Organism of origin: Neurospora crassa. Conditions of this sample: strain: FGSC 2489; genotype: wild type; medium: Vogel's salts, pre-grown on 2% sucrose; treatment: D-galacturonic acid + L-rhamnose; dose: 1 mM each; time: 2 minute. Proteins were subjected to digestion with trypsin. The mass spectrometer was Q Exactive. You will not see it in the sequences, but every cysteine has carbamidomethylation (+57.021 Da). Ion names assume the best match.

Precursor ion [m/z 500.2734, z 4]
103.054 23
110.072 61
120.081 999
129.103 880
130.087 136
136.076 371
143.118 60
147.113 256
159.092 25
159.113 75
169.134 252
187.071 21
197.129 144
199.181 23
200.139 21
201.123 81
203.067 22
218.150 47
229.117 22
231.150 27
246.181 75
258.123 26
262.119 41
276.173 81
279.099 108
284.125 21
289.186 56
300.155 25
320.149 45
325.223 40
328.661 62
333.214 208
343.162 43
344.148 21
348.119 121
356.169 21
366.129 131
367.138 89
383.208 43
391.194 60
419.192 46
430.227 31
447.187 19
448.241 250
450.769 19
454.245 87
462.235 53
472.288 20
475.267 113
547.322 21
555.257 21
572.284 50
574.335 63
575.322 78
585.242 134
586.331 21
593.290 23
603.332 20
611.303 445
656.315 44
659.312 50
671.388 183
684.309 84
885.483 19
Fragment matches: 147.11: y1 | 246.18: y2 | 333.21: y3 | 448.24: y4 | 611.30: y5 | 276.17: b2 | 391.19: b3 | 462.24: b4 | 575.32: b5 | 129.10: y1-18 | 130.09: y1-17 | 430.23: y4-18 | 593.29: y5-18 | 547.32: a5 | 169.13: internal PV-28 | 187.07: internal DA | 197.13: internal PV | 203.07: internal DS | 262.12: internal FN | 279.10: internal YD | 300.16: internal DAL | 325.22: internal KPV | 348.12: internal YDS-18 | 366.13: internal YDS | 572.28: internal PVFNN | 120.08: imm(F) | 136.08: imm(Y)
Plausible peptides:
#1 FKDALKPVFNNLYDSVK [high]
Modifications: none
Chemical formula: C94H144N22O26
Precursor error: +1.1 ppm
Bonds covered: 9 of 16
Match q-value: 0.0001
Protein: Ketol-acid reductoisomerase, mitochondrial (ilv-2, P38674)
Residues: 337-353
Taxon: Neurospora crassa